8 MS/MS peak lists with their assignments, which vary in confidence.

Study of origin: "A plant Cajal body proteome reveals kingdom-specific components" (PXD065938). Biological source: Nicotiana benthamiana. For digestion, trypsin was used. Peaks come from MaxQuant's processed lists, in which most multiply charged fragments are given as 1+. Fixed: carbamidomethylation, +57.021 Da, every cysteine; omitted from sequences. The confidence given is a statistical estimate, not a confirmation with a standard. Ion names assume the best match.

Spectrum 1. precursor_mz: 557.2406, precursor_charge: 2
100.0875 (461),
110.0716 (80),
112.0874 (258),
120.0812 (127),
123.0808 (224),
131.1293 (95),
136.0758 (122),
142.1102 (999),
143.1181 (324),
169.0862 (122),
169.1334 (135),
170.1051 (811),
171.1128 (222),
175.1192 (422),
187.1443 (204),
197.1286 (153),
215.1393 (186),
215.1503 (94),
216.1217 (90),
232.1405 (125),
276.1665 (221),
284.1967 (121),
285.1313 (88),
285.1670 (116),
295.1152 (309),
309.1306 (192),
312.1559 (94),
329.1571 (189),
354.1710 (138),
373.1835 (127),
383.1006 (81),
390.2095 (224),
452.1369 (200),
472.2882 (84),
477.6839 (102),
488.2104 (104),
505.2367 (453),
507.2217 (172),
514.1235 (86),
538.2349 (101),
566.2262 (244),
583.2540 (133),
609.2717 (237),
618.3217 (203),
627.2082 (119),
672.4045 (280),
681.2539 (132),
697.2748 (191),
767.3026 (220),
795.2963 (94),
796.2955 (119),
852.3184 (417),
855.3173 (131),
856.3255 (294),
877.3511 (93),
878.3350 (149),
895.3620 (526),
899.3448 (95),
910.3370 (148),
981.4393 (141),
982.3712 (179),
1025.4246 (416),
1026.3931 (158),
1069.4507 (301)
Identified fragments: 175.1192 -> y1; 276.1665 -> y2; 390.2095 -> y3; 505.2367 -> y4; 618.3217 -> y5; 899.3448 -> y7; 215.1393 -> b2; 373.1835 -> y3-17; 488.2104 -> y4-17; 197.1286 -> b2-18; 187.1443 -> a2; 112.0874 -> imm R-17
Peptide matches:
  TLLDIDNTR and an iron(III) ion in place of three protons (+52.911 Da), position not fixed by the fragments (prob. 90%)

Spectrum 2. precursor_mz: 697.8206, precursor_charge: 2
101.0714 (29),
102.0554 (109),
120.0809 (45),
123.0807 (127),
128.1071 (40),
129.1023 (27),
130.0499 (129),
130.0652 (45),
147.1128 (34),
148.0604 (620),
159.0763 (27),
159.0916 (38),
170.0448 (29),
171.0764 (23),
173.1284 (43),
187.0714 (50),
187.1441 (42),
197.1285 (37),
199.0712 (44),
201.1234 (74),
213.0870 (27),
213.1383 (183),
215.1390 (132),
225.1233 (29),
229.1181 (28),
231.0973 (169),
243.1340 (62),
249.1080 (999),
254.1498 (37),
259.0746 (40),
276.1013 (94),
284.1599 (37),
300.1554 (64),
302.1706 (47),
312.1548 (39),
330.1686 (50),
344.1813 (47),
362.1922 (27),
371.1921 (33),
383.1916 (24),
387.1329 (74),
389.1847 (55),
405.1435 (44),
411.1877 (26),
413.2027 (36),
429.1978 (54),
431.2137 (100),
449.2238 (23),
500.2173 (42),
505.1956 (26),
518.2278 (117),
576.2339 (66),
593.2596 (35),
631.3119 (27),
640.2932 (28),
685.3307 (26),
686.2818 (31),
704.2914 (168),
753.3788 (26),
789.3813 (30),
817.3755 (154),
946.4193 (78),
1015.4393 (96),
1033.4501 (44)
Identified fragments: 148.0604 -> y1; 249.1080 -> y2; 362.1922 -> y3; 449.2238 -> y4; 187.0714 -> b2; 300.1554 -> b3; 429.1978 -> b4; 576.2339 -> b5; 704.2914 -> b6; 817.3755 -> b7; 946.4193 -> b8; 1033.4501 -> b9; 130.0499 -> y1-18; 231.0973 -> y2-18; 344.1813 -> y3-18; 431.2137 -> y4-18; 411.1877 -> b4-18; 640.2932 -> b6-64; 686.2818 -> b6-18; 753.3788 -> b7-64; 1015.4393 -> b9-18; 159.0763 -> a2; 789.3813 -> a7; 173.1284 -> internal-SL-28; 187.1441 -> internal-LT-28; 197.1285 -> internal-LT-18; 201.1234 -> internal-SL; 215.1390 -> internal-LT; 225.1233 -> internal-LE-18; 229.1181 -> internal-DL; 243.1340 -> internal-LE; 276.1013 -> internal-M[+15.9949]Q; 284.1599 -> internal-SLT-18; 302.1706 -> internal-SLT; 312.1548 -> internal-IES-18; 330.1686 -> internal-IES; 371.1921 -> internal-QIE; 387.1329 -> internal-EM[+15.9949]Q-18; 389.1847 -> internal-M[+15.9949]QI; 405.1435 -> internal-EM[+15.9949]Q; 505.1956 -> internal-DLEM[+15.9949]; 518.2278 -> internal-LEM[+15.9949]Q; 101.0714 -> imm Q; 102.0554 -> imm E
Peptide matches:
  ADLEM[+15.9949]QIESLTE (prob. 99%)
Modified residues: oxidation on M5
Share of listed intensity explained: 82%
Bonds covered: 10 of 11
Cleavage: one end was not made by the enzyme

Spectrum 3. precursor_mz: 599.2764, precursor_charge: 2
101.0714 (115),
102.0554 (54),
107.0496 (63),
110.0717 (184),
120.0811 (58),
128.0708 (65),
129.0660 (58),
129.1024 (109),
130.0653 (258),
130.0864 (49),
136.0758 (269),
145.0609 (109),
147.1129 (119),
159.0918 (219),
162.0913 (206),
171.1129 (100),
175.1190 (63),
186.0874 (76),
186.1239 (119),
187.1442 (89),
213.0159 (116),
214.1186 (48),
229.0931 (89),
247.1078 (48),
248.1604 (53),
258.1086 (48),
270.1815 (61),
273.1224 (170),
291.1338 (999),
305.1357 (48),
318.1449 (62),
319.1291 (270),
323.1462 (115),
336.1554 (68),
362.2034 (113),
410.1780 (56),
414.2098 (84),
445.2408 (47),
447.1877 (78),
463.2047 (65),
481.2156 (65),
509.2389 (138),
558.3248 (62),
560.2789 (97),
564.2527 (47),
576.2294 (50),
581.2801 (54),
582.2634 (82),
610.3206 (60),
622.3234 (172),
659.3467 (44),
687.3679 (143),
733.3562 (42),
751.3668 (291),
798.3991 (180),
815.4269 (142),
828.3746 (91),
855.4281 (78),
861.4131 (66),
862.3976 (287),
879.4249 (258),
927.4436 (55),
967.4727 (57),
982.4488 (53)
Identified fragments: 147.1129 -> y1; 248.1604 -> y2; 362.2034 -> y3; 509.2389 -> y4; 622.3234 -> y5; 751.3668 -> y6; 879.4249 -> y7; 319.1291 -> b2; 447.1877 -> b3; 576.2294 -> b4; 129.1024 -> y1-18; 130.0864 -> y1-17; 445.2408 -> y4-64; 558.3248 -> y5-64; 687.3679 -> y6-64; 733.3562 -> y6-18; 815.4269 -> y7-64; 861.4131 -> y7-18; 862.3976 -> y7-17; 128.0708 -> a1; 291.1338 -> a2; 258.1086 -> internal-QE; 101.0714 -> imm Q; 102.0554 -> imm E; 136.0758 -> imm Y
Peptide matches:
  [+26.0157]-EYQELM[+15.9949]NTK (prob. 90%)
Modified residues: an acetaldehyde adduct on the N-terminus and oxidation on M6
Share of listed intensity explained: 53%
Bonds covered: 7 of 8

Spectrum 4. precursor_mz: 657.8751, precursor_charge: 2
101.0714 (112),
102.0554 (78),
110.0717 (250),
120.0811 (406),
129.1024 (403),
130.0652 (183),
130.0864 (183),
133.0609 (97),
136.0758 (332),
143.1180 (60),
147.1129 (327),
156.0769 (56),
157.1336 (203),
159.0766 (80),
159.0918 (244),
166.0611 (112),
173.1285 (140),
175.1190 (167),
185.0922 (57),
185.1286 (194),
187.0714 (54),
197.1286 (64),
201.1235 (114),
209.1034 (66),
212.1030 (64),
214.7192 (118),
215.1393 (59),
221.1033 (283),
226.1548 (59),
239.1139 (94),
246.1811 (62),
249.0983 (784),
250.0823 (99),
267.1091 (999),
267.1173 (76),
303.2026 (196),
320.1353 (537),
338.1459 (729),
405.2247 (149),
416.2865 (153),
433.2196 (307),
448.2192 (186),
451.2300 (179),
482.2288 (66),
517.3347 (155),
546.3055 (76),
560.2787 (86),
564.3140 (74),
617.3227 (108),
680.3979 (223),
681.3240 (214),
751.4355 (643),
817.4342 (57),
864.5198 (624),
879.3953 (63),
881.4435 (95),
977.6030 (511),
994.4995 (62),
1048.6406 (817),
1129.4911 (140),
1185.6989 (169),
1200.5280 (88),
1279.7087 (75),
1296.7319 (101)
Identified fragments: no ion series assigned
Peptide matches: unidentified

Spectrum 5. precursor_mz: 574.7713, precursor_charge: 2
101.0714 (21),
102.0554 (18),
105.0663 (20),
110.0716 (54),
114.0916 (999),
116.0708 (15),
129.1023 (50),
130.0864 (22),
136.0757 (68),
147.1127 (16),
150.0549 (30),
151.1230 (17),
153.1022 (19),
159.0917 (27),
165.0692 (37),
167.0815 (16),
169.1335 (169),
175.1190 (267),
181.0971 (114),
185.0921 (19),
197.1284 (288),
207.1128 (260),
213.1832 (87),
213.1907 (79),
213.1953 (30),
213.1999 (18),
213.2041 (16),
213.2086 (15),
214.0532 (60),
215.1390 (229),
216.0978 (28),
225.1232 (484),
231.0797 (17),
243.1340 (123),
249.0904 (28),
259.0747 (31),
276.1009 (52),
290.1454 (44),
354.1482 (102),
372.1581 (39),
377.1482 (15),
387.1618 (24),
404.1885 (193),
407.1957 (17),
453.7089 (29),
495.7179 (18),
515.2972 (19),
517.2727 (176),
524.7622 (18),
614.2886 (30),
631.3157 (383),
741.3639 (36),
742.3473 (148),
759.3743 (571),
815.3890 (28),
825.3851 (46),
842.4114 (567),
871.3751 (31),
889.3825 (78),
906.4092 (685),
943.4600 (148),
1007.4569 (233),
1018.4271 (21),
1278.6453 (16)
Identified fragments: 175.1190 -> y1; 290.1454 -> y2; 404.1885 -> y3; 517.2727 -> y4; 631.3157 -> y5; 759.3743 -> y6; 906.4092 -> y7; 453.7089 -> y7^2+; 243.1340 -> b2; 387.1618 -> y3-17; 614.2886 -> y5-17; 741.3639 -> y6-18; 742.3473 -> y6-17; 842.4114 -> y7-64; 889.3825 -> y7-17; 1018.4271 -> y8-17; 225.1232 -> b2-18; 372.1581 -> b3-18; 215.1390 -> a2; 276.1009 -> internal-M[+15.9949]Q; 101.0714 -> imm Q
Peptide matches:
  IT[+27.9949]M[+15.9949]QNLNDR (prob. 40%)
  LT[+27.9949]M[+15.9949]QNLNDR (prob. 40%)
  [+27.9949]-ITM[+15.9949]QNLNDR (prob. 10%)
  other (prob. 10%)

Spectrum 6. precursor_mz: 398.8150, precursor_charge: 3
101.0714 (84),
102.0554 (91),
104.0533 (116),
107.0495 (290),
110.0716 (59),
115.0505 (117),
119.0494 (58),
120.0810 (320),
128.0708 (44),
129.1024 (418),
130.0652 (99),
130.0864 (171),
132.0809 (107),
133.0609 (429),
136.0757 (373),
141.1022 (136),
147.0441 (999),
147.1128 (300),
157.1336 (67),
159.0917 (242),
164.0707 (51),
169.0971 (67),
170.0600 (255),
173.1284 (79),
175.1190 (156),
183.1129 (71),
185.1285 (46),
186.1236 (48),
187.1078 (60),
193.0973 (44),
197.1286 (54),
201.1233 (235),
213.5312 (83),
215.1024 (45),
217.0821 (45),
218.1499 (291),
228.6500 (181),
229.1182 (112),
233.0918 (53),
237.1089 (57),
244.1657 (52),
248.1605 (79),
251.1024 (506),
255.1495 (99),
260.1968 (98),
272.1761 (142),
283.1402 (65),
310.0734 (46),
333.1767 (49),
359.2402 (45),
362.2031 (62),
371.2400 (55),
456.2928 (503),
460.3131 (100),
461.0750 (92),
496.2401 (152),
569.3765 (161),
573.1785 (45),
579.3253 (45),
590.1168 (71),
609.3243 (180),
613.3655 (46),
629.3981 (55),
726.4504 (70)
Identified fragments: 147.1128 -> y1; 248.1605 -> y2; 362.2031 -> y3; 129.1024 -> y1-18; 130.0864 -> y1-17; 101.0714 -> imm Q; 102.0554 -> imm E; 104.0533 -> imm M; 136.0757 -> imm Y
Peptide matches:
  DYQELMNTK with an iron(III) ion in place of three protons (+52.911 Da) (unlocalised) (prob. 40%)
  other (prob. 60%)

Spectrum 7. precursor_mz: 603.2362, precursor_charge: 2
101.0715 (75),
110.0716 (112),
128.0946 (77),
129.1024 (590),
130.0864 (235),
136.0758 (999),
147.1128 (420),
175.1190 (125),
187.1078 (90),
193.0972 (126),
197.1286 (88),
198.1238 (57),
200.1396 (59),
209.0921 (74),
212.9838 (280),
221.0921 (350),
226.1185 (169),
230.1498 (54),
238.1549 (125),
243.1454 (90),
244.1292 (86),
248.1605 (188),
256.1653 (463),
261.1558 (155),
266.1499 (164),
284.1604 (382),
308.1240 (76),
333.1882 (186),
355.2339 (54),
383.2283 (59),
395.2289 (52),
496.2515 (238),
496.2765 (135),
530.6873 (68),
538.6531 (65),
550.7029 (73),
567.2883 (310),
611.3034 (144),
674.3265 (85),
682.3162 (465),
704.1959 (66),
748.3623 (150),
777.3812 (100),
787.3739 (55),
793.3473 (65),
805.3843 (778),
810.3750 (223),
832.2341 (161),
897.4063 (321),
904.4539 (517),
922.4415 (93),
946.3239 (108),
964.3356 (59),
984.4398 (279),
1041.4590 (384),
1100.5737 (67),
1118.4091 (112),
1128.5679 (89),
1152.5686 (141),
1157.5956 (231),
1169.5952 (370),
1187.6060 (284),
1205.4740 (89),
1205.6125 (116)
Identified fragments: 147.1128 -> y1; 261.1558 -> y2; 243.1454 -> b2; 832.2341 -> b6; 129.1024 -> y1-18; 130.0864 -> y1-17; 244.1292 -> y2-17; 226.1185 -> b2-17; 136.0758 -> imm Y
Peptide matches:
  NKYEDEINK with an iron(III) ion in place of three protons (+52.911 Da) (unlocalised) (prob. 70%)
  other (prob. 30%)

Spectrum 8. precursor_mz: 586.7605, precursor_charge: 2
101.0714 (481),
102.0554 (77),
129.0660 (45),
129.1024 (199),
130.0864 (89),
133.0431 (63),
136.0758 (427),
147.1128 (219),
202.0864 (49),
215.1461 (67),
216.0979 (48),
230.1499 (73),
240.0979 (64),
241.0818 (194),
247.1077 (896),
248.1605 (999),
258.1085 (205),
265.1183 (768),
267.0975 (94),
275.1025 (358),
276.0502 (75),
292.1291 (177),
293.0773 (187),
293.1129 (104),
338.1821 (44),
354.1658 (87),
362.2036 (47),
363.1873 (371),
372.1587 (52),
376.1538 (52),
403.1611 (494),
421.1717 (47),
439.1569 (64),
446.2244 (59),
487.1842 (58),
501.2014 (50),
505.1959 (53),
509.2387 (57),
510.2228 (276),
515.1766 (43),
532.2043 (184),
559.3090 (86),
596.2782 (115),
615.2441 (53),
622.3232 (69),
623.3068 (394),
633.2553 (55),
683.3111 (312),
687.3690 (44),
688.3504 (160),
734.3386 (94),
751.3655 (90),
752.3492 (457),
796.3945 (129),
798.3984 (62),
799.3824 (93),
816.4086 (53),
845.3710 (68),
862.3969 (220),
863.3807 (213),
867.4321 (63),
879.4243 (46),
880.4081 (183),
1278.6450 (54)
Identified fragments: 147.1128 -> y1; 248.1605 -> y2; 363.1873 -> y3; 510.2228 -> y4; 623.3068 -> y5; 752.3492 -> y6; 880.4081 -> y7; 293.1129 -> b2; 421.1717 -> b3; 129.1024 -> y1-18; 130.0864 -> y1-17; 230.1499 -> y2-18; 446.2244 -> y4-64; 559.3090 -> y5-64; 688.3504 -> y6-64; 734.3386 -> y6-18; 816.4086 -> y7-64; 862.3969 -> y7-18; 863.3807 -> y7-17; 275.1025 -> b2-18; 403.1611 -> b3-18; 532.2043 -> b4-18; 102.0554 -> a1; 265.1183 -> a2; 240.0979 -> internal-QE-18; 258.1085 -> internal-QE; 292.1291 -> internal-YQ; 376.1538 -> internal-LM[+15.9949]N[+0.9840]; 505.1959 -> internal-ELM[+15.9949]N[+0.9840]; 101.0714 -> imm Q; 136.0758 -> imm Y
Peptide matches:
  EYQELM[+15.9949]N[+0.9840]TK (prob. 99%)
Modified residues: oxidation on M6 and deamidation on N7
Share of listed intensity explained: 69%
Bonds covered: 7 of 8